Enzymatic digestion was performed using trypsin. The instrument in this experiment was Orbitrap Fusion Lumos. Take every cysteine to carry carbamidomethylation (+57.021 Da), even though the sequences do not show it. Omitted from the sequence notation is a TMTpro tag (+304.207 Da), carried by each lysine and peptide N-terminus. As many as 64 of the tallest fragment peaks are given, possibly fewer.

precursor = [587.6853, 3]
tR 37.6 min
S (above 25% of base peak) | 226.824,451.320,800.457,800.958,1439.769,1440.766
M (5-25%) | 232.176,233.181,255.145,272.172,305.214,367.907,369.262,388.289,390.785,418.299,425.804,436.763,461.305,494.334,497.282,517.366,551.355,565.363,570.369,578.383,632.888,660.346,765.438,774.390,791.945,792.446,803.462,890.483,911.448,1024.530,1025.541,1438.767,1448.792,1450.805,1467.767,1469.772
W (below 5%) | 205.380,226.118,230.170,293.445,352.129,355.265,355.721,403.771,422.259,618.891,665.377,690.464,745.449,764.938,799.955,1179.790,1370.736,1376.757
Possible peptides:
#1 KLHNYPQPR [almost certain, 99%]
Molecular formula: C68[13C]14H131N19[15N]4O19 | Calculated monoisotopic mass: 1760.0343 Da | Precursor mass error: -0.1 ppm | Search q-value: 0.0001 | Precursor neutral mass: 1760.034 Da
Ion assignments: 272.172 y2+ +PR, 497.282 y4+ +PQ, 660.346 y5+ +Y, 774.390 y6+ +N, 911.448 y7+ +H, 1024.530 y8+ +L, 369.262 b1++ +K, 425.804 b2++ +L, 494.334 b3++ +H, 551.355 b4++ +N, 632.888 b5++ +Y, 745.449 b7++ +PQ, 255.145 y2-NH3+, 305.214 cleaved tag, 1025.541 y8+ isotope